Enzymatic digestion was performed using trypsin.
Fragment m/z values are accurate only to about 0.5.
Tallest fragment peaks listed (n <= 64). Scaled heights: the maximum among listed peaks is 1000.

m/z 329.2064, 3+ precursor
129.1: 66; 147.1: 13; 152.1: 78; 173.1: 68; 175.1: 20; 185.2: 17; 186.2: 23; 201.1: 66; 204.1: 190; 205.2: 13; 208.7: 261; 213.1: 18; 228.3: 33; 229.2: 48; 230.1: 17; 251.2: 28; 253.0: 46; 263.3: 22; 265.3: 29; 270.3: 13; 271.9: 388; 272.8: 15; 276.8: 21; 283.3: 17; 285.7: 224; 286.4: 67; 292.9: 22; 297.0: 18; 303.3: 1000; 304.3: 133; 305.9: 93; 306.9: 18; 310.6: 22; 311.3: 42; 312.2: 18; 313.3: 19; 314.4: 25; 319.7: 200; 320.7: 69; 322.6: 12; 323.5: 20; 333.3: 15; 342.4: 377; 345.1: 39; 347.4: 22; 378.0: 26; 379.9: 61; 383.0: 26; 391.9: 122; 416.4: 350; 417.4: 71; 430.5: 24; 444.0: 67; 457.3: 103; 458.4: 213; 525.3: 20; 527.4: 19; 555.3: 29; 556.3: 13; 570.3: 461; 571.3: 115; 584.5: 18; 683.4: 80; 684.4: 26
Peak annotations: 204.1 -> y2 +GK, 303.3 -> y3 +V, 416.4 -> y4 +L, 208.7 -> y4^2+, 265.3 -> y5^2+ +I, 379.9 -> y8^2+ +GGD, 444.0 -> y9^2+ +K, 228.3 -> b2 +VK, 457.3 -> b5 +GGD, 229.2 -> b5^2+, 570.3 -> b6 +I, 285.7 -> b6^2+, 683.4 -> b7 +L, 391.9 -> b8^2+ +V, 186.2 -> y2-H2O, 342.4 -> b7^2+ or b4, 417.4 -> y4 isotope, 571.3 -> b6 isotope, 684.4 -> b7 isotope
First choice: VKGGDILVGK (99%)
PTMs: none
Explained intensity: 63%
Bonds covered: 6 of 9
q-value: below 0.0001